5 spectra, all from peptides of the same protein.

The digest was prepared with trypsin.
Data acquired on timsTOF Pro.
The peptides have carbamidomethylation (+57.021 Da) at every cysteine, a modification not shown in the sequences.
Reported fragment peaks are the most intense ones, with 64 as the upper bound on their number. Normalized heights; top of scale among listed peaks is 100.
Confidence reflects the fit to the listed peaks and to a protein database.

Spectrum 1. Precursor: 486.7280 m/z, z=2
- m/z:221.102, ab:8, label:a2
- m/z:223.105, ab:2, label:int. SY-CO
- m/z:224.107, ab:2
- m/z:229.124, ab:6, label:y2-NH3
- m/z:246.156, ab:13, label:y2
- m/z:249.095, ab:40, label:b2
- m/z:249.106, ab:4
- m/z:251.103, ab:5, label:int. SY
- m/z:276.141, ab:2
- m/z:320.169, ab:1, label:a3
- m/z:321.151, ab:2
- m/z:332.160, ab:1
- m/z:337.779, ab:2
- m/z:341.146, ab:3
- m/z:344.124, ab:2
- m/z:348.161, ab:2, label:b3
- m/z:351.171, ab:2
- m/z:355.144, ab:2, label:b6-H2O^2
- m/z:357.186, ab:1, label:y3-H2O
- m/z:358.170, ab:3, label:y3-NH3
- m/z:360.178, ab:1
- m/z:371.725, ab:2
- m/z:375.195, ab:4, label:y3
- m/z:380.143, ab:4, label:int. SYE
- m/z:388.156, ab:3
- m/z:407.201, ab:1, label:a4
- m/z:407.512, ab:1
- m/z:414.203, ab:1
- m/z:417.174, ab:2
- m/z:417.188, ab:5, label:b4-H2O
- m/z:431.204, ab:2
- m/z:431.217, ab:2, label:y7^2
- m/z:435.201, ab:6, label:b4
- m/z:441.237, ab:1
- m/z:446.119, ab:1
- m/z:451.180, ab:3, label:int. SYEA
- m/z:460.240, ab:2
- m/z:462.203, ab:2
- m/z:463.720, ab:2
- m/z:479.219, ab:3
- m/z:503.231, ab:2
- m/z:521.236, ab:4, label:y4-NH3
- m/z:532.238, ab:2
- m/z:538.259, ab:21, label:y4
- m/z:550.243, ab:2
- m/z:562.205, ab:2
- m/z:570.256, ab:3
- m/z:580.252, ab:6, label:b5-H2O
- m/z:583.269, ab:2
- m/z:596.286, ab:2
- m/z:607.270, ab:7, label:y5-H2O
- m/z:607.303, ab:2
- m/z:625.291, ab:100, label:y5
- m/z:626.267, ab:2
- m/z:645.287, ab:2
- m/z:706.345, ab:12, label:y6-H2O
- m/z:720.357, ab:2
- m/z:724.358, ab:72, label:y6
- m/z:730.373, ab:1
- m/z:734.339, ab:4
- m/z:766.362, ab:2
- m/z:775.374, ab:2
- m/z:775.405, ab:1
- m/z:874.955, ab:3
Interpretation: [Gln->pyro-Glu]-QHVSYEAR (0.99)

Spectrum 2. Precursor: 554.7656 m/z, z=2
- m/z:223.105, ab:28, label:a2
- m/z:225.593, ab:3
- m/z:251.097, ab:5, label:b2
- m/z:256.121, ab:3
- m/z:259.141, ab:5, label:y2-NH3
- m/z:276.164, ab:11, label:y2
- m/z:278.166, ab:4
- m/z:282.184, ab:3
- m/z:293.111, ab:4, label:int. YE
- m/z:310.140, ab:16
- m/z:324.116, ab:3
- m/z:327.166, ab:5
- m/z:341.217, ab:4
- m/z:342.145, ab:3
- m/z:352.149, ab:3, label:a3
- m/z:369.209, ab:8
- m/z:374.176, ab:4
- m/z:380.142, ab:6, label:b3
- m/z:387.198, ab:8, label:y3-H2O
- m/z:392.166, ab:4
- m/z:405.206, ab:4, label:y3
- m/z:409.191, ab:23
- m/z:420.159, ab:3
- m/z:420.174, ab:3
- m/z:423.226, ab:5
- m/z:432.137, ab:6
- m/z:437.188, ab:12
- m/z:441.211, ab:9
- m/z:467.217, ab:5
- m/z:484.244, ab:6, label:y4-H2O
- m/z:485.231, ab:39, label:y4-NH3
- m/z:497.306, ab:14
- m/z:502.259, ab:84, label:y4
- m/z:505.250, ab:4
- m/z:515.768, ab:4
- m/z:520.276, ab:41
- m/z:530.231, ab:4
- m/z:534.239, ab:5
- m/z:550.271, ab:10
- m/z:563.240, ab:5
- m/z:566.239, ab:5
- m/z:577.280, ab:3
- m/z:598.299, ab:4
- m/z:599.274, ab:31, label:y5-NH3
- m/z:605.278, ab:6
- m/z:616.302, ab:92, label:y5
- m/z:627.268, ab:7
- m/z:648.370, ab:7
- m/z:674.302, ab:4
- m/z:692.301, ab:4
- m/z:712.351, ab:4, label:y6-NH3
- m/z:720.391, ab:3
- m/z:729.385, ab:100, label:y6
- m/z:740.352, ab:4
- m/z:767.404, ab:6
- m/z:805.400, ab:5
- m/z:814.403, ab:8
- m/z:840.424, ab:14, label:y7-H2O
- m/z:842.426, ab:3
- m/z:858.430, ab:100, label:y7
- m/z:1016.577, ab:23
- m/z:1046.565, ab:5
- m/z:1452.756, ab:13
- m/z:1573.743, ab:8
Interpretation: SYELNPETR (0.99)

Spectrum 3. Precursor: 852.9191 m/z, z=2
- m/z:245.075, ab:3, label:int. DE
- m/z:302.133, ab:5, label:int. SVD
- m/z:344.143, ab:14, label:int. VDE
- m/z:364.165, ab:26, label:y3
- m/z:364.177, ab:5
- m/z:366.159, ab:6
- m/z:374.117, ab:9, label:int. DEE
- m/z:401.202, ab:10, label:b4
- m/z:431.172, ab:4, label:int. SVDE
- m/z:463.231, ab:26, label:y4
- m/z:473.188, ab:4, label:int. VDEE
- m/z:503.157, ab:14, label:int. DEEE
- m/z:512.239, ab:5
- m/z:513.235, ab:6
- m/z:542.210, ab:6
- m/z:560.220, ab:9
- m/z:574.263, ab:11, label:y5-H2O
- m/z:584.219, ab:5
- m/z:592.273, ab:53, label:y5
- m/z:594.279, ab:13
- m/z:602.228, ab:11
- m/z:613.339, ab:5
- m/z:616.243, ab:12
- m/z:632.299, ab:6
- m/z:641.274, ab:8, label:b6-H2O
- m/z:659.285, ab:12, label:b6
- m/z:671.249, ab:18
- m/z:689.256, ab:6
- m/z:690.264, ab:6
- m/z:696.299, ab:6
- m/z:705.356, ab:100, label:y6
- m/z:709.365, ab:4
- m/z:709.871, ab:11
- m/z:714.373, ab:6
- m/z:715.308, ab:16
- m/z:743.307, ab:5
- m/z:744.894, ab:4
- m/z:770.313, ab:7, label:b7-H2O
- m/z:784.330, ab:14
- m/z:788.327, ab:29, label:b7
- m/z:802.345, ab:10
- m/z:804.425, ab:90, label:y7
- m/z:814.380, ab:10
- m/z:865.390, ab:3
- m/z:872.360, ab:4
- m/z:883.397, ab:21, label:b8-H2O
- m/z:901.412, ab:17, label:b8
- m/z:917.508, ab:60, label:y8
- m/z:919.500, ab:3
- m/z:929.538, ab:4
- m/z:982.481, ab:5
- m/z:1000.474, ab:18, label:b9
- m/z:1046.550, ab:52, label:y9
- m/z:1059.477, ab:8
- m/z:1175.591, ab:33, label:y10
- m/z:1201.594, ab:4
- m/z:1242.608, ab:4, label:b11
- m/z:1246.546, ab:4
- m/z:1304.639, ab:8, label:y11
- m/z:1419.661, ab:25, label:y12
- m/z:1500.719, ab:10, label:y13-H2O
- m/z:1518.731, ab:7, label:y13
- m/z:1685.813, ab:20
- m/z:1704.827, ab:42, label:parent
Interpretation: VSVDEEELVIEVCGK (0.99)

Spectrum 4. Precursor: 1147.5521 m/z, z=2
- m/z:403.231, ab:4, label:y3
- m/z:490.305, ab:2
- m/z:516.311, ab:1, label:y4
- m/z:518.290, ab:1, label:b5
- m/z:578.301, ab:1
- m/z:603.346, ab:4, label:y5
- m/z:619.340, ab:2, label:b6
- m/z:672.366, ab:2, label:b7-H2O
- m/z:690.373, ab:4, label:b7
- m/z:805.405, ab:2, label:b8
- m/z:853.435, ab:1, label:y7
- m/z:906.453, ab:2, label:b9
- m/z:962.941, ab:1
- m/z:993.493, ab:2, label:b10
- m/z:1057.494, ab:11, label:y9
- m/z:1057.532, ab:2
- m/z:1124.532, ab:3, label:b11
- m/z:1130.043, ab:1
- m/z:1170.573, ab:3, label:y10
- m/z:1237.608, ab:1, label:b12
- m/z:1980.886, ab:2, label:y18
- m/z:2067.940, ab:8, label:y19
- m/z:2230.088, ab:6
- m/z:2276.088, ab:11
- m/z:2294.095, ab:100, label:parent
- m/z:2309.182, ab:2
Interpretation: LLSGFTADTSMLGM[Oxidation]YSSLVER (0.99)

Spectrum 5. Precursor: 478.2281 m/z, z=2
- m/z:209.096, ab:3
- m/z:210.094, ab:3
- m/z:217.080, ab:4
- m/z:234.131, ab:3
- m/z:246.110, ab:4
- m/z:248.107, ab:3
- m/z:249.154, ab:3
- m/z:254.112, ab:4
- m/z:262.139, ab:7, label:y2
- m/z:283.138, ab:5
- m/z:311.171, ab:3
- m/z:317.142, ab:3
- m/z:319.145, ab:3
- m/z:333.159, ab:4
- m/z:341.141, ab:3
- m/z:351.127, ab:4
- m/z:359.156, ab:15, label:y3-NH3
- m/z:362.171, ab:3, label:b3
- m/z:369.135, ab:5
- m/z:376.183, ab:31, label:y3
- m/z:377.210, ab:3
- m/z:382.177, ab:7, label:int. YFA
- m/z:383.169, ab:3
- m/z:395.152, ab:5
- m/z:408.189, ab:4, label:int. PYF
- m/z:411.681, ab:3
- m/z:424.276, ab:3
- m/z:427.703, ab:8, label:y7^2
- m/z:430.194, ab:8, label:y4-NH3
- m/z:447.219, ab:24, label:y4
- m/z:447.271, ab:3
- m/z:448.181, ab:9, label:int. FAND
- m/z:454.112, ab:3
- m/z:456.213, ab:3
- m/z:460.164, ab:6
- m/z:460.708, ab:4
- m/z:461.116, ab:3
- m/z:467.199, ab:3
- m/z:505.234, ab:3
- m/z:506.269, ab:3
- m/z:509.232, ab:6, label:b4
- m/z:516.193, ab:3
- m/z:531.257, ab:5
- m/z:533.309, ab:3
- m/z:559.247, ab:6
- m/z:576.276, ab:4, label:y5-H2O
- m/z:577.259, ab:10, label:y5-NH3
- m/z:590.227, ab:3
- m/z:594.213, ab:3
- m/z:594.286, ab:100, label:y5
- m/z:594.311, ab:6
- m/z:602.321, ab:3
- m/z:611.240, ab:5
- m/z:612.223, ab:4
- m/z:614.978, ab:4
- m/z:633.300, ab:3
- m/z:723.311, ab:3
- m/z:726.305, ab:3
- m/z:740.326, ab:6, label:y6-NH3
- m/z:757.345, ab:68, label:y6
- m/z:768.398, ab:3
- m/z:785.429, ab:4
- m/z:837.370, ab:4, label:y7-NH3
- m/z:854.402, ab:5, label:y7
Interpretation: TPYFANDK (0.99)

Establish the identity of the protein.
LOW QUALITY PROTEIN: alpha-2-macroglobulin-like (LOC113115112, A0A6P6QY62, Carassius auratus).

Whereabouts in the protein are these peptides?
SYELNPETR (196-204), VSVDEEELVIEVCGK (243-257), TPYFANDK (445-452), QHVSYEAR (706-713), LLSGFTADTSMLGMYSSLVER (1361-1381).

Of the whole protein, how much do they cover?
Coverage = 61/1443 residues = 4%.